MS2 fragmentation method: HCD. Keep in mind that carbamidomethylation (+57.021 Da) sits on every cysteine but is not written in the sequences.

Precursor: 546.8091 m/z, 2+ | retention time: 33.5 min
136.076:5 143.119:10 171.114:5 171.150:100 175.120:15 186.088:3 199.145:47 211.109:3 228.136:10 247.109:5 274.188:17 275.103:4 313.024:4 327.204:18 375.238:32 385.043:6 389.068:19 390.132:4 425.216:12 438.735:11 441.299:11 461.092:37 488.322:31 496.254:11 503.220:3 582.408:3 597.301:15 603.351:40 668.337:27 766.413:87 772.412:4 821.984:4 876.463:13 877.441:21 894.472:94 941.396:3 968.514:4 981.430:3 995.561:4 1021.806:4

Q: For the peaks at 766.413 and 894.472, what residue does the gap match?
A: The distance between the peaks is 128.059, which fits the residue mass of glutamine (Q), 128.059.

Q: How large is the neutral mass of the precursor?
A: Take the m/z, subtract 1.00728, multiply what remains by 2, and you get 1091.604 Da.

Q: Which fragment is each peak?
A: y1 +R (175.120); y2 +V (274.188); y3 +T (375.238); y4 +L (488.322); y5 +D (603.351); y6 +Y (766.413); y7 +Q (894.472); b2 +VV (199.145); b3 +Q (327.204); y7-H2O (876.463); y7-NH3 (877.441); y7-H2O 2+ (438.735); a2 (171.150); int VQ (228.136); imm. Y (136.076)

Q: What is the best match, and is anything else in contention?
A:
  VVQYDLTVR - very high, 99%

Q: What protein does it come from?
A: DNA-directed RNA polymerase I subunit RPA1 (POLR1A, O95602), residues 1000 to 1008.

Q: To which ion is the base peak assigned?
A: The peak at m/z 171.150 is the ion a2, which here means the first 2 residues (VV), charge 1+, minus CO.